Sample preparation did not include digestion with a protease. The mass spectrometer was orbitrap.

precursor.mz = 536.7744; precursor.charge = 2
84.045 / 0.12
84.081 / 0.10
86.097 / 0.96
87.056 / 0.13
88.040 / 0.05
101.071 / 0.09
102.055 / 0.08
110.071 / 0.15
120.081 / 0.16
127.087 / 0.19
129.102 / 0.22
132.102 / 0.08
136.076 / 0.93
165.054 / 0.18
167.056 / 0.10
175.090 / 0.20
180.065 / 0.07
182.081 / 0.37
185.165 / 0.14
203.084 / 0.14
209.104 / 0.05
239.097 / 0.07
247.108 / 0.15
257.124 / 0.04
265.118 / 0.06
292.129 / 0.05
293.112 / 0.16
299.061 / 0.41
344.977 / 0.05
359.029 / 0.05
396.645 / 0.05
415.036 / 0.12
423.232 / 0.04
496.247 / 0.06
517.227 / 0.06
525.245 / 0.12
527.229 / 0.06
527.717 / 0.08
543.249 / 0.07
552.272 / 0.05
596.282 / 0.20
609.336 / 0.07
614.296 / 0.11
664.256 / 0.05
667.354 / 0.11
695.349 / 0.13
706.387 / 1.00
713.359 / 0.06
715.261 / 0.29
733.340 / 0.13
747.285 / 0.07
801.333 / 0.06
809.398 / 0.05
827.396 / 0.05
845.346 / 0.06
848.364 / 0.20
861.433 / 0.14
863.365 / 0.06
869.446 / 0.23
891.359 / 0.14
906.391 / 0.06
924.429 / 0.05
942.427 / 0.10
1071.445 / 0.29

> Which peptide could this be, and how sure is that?
EYIHAVNNL (99%)

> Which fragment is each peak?
132.102 y1 | 667.354 y6 | 293.112 b2 | 543.249 b4 | 614.296 b5 | 713.359 b6 | 827.396 b7 | 525.245 b4-H2O | 596.282 b5-H2O | 695.349 b6-H2O | 809.398 b7-H2O | 924.429 b8-NH3 | 102.055 a1 | 265.118 a2 | 84.045 imm. E-H2O | 86.097 imm. L/I | 87.056 imm. N | 110.071 imm. H | 136.076 imm. Y
Looks chimeric with: AMYPIRSAY (2+), giving 182.081 y1 | 203.084 b2 | 496.247 y4 | 609.336 y5 | 706.387 y6 | 869.446 y7